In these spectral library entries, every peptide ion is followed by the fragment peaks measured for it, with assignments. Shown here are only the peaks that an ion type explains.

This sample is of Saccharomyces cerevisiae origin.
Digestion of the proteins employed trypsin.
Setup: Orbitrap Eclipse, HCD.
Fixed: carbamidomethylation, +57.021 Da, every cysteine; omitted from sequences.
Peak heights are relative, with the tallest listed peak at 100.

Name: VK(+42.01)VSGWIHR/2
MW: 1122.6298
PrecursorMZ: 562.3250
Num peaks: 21
110.072 4 imm(H)
126.092 49 imm(K(ac)-NH3)
143.118 3 imm(K(ac))
175.120 19 y1
242.187 11 a2
253.156 7 b2-NH3
270.182 58 b2
295.153 2 y2-NH3
312.179 10 y2
369.251 8 b3
408.237 8 y3-NH3
425.264 6 y3
512.790 14 y8 2+
611.344 4 y4
668.365 16 y5
738.372 3 y6-NH3
755.397 79 y6
836.454 2 y7-H2O
837.440 5 y7-NH3
854.465 100 y7
1024.570 8 y8
ID confidence: high